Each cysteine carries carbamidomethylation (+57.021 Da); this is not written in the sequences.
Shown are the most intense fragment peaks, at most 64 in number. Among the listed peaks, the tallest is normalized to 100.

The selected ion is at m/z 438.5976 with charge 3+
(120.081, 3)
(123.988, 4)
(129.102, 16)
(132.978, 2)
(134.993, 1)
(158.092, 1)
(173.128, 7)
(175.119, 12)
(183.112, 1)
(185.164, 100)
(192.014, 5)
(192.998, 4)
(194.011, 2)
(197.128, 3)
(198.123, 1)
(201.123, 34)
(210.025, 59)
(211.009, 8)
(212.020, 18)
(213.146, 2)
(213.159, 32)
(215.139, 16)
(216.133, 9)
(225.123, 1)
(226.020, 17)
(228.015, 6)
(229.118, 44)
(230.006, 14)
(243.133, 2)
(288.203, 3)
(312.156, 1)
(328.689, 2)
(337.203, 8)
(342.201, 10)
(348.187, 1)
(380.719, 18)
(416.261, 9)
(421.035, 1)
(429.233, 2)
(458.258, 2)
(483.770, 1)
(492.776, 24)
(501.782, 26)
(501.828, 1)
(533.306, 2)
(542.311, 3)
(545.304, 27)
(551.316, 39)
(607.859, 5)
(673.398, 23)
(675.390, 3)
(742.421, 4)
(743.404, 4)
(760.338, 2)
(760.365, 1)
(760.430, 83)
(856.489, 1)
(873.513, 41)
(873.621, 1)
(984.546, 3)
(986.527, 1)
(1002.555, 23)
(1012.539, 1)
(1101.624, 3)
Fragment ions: 175.119 -> y1 +R, 288.203 -> y2 +I, 416.261 -> y3 +Q, 545.304 -> y4 +E, 673.398 -> y5 +K, 337.203 -> y5^2, 760.430 -> y6 +S, 380.719 -> y6^2, 873.513 -> y7 +L, 1002.555 -> y8 +E, 501.782 -> y8^2, 1101.624 -> y9 +V, 551.316 -> y9^2, 607.859 -> y10^2 +I, 213.159 -> b2 +VI, 158.092 -> y1-NH3, 328.689 -> y5-NH3^2, 742.421 -> y6-H2O, 743.404 -> y6-NH3, 856.489 -> y7-NH3, 984.546 -> y8-H2O, 492.776 -> y8-H2O^2, 542.311 -> y9-H2O^2, 185.164 -> a2, 173.128 -> internal LS-CO, 183.112 -> internal LS-H2O, 198.123 -> internal SK-H2O, 201.123 -> internal LS, 215.139 -> internal EL-CO, 216.133 -> internal SK, 225.123 -> internal EL-H2O, 229.118 -> internal VE, 243.133 -> internal EL, 342.201 -> internal IVE, 429.233 -> internal VELS, 458.258 -> internal ELSK
Suggested sequence: VIVELSKEQIR 50%; VIVEISKEQIR 50%
Observed mass: 1312.771 Da

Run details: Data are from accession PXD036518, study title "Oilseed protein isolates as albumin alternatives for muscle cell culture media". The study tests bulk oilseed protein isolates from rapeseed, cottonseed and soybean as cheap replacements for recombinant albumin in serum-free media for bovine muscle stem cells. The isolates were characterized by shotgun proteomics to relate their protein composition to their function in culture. Experimental condition: organism: Glycine max; material: soybean protein isolate; extract: alkaline extraction, acid precipitation, soluble at pH 7.2, ultrafiltration 3 kDa. For digestion, trypsin was used. The spectra come from Orbitrap Exploris 480, and fragmentation was by HCD.